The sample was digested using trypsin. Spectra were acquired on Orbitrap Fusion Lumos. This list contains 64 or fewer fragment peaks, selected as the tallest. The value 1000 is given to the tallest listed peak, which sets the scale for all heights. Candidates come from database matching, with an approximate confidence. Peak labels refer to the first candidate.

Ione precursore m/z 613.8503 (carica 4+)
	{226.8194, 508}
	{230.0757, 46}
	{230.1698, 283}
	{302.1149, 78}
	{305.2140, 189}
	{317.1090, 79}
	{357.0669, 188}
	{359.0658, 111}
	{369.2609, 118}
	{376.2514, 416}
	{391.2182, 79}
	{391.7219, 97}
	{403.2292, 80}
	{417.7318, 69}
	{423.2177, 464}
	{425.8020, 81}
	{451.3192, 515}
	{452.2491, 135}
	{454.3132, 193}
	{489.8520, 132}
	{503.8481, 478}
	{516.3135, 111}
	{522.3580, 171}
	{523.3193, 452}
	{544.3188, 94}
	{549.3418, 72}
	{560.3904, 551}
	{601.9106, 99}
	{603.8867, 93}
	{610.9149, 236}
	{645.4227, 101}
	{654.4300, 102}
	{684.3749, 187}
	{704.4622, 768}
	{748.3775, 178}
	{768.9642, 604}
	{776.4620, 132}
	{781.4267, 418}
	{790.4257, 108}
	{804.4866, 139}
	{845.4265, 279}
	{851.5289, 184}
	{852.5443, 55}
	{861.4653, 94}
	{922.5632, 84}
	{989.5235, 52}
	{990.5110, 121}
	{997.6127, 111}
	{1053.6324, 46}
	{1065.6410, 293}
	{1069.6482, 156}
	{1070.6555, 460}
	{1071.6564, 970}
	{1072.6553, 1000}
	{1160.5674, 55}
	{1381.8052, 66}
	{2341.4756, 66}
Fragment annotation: int. GGD at 230.0757; int. PGM(+15.99) at 302.1149; whole tag at 305.2140; int. SGGD at 317.1090; b1(2+) at 369.2609; y8-CH4SO(2+) at 391.2182; y8(2+) at 423.2177; b2(2+) at 425.8020; b3(2+) at 454.3132; b4(2+) at 503.8481; y5 at 544.3188; b5(2+) at 560.3904; b6-H2O(2+) at 601.9106; b6(2+) at 610.9149; b7-H2O(2+) at 645.4227; b7(2+) at 654.4300; y7-CH4SO at 684.3749; y7 at 748.3775; b10(2+) at 768.9642; y8-CH4SO at 781.4267; b11(2+) at 804.4866; y8 at 845.4265
Shortlist:
1. (+304.21)-K(+304.21)IGVLTSGGDAPGM(+15.99)NAAIR | 0.99
Modifications: a TMTpro tag on the N-terminus, a TMTpro tag on K1 and oxidation on M14
Calculated monoisotopic mass: 2451.3765 Da
Precursor mass error: -1.8 ppm
Bonds covered: 11 of 18
Observed mass: 2451.372 Da
Stretches of unproven order: G8-D10, G13-M14, N15-R19